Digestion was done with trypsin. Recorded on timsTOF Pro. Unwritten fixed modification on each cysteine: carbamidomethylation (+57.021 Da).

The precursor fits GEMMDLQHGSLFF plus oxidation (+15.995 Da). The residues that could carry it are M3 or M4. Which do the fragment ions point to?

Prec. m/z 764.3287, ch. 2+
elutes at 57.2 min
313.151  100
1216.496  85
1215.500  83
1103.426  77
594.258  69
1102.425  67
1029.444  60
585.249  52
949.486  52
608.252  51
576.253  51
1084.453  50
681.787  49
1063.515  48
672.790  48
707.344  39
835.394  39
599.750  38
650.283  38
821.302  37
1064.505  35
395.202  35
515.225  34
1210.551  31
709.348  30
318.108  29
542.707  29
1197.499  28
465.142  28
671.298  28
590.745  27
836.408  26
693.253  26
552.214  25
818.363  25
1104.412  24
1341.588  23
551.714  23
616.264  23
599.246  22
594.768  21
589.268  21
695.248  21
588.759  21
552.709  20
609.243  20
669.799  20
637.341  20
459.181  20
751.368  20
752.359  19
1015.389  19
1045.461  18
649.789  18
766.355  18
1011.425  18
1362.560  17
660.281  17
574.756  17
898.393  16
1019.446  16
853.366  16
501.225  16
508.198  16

With the modification at M4, the peptide reads GEMM[+15.9949]DLQHGSLFF. What is seen for b3 at 318.108 and y10 at 1210.551 fits M4 and does not fit M3.

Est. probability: 99%
Ions assigned:
313.151,y2
318.108,b3
395.202,int(HGSL)
465.142,b4
508.198,b9(2+)
542.707,b10-18(2+)
551.714,b10(2+)
552.214,b10(2+) isotope
599.246,b11-18(2+)
599.750,b11-17(2+)
608.252,b11(2+)
671.298,y11(2+)
672.790,b12-18(2+)
681.787,b12(2+)
693.253,b6
707.344,y6
818.363,y7-17
821.302,b7
835.394,y7
1015.389,b9
1063.515,y9
1102.425,b10
1103.426,b10 isotope
1197.499,b11-18
1210.551,y10
1215.500,b11
1216.496,b11 isotope
1341.588,y11
1362.560,b12